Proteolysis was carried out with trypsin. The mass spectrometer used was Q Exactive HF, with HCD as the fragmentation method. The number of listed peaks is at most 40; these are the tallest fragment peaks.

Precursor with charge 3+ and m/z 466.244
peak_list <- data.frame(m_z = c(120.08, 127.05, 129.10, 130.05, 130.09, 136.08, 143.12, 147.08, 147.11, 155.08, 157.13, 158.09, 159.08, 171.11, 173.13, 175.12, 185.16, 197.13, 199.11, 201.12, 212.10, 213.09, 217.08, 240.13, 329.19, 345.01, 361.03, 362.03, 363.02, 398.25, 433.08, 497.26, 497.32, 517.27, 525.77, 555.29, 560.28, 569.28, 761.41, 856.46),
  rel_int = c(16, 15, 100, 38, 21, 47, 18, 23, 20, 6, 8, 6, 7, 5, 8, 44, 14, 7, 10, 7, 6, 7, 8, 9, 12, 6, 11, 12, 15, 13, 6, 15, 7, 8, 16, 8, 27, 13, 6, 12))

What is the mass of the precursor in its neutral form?
1395.710 Da; that is (m/z − 1.00728) times 3.

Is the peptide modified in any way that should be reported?
No, nothing to report.

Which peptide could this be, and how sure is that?
RVAAVETEHGSIQ, 0.99

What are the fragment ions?
y_1-NH3 (130.05); b_11-H2O 2+ (560.28); y_1 (147.08); b_2-NH3 2+ (120.08); b_10 2+ (525.77); b_9 2+ (497.26); b_4 (398.25); b_11 2+ (569.28); b_8 (856.46); b_5 (497.32)

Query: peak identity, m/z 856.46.
The ion at m/z 856.46 is b_8, corresponding to the first 8 residues (RVAAVETE), charge 1+.